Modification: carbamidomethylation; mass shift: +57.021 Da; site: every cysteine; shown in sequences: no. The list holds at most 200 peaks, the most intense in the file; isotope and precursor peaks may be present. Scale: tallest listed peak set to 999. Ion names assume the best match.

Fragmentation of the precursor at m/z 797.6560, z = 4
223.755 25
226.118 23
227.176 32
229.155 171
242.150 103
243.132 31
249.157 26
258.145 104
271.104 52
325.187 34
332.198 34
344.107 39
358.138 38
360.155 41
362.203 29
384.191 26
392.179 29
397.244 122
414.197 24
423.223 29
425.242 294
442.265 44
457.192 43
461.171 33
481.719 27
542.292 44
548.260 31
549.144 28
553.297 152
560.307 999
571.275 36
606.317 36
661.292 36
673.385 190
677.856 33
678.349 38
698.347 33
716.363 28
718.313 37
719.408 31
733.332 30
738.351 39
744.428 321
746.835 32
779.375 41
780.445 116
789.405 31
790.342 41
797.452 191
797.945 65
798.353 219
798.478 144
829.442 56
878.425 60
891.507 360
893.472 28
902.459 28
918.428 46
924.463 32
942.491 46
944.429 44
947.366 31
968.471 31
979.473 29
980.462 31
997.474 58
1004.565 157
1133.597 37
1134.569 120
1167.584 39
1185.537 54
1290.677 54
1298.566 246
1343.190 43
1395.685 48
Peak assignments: 242.15 int. QL, 258.15 b3, 332.20 int. LFA, 362.20 y3, 414.20 int. PTSQ, 461.17 int. PSEM[+15.9949], 542.29 y5-H2O, 560.31 y5, 571.28 b6, 661.29 int. PSEM[+15.9949]VT, 673.39 y6, 718.31 b7, 744.43 y7, 891.51 y8, 918.43 b9, 1004.57 y9
Call: SGIPSEM[+15.9949]VTFTAGNFASAIASQLFAIPTSQK, 0.90
PTMs: oxidation on M7; Molecular formula: C142H223N35O46S; Calculated monoisotopic mass: 3186.5907 Da; Error: +1.3 ppm; Backbone bonds with an ion: 10 of 30; Measured neutral mass: 3186.595 Da; Residues the ladder does not order: S1-I3, P4-E6, V8-T9, F10-Q22, P27-T28, S29-K31

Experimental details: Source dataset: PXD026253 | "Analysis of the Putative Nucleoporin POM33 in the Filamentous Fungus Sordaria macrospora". Organism of origin: Sordaria macrospora. Digestion enzyme: trypsin. Source instrument: Q Exactive HF. Fragment peaks have been charge-reduced to 1+ wherever their charge could be determined.